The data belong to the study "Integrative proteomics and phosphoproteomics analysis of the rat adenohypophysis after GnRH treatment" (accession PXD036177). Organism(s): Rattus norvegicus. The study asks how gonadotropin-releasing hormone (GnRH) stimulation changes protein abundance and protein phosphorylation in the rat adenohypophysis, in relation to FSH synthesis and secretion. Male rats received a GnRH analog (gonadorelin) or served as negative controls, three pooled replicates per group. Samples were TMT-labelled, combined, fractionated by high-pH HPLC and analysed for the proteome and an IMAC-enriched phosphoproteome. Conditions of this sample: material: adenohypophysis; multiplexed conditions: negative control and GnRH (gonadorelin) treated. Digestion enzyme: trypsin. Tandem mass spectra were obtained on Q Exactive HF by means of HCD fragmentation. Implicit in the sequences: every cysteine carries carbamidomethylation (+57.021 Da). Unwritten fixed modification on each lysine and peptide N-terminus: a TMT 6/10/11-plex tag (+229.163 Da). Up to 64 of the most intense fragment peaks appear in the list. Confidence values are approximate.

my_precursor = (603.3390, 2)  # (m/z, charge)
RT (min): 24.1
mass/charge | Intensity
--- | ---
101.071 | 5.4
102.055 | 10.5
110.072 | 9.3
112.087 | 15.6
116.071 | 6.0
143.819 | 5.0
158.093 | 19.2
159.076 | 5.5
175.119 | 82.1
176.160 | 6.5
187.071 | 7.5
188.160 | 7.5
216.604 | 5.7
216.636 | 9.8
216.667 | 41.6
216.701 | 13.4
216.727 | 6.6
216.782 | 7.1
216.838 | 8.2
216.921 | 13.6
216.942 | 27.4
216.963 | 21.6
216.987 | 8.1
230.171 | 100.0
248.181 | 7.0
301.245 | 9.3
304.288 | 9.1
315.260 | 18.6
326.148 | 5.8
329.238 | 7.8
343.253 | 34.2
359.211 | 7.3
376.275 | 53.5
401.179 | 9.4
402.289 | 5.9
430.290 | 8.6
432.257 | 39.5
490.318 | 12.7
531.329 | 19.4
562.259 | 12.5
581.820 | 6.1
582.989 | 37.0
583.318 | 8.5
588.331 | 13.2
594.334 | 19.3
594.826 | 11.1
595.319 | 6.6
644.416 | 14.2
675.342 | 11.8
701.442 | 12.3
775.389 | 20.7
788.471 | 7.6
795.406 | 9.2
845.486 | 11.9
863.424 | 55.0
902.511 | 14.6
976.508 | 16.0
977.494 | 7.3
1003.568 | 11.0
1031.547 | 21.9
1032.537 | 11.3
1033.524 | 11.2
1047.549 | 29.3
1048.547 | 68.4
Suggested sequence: LSTLGSGGER
Assignment confidence: 99%
Mods: only the fixed ones; Theoretical neutral mass: 1204.6615 Da; Precursor error: +1.7 ppm; Explained intensity: 46%; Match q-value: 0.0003; Protein: Membrane-associated progesterone receptor component 2 (Pgrmc2, Q5XIU9); Position in protein: 10-19; Residues whose order the peaks leave open: none
Identified fragments: Imm-E = 102.055 | Imm-R-NH3 = 112.087 | y1-NH3+ = 158.093 | y1+ = 175.119 | tag ion = 230.171 | a1+ = 315.260 | b1+ = 343.253 | y4-NH3+ = 401.179 | a2+ = 402.289 | b2+ = 430.290 | b3+ = 531.329 | y6+ = 562.259 | parent-H2O++ = 594.334 | parent-NH3++ = 594.826 | b4+ = 644.416 | y7+ = 675.342 | b5+ = 701.442 | b6+ = 788.471 | b7+ = 845.486 | y9+ = 863.424 | b8+ = 902.511 | a9+ = 1003.568 | b9+ = 1031.547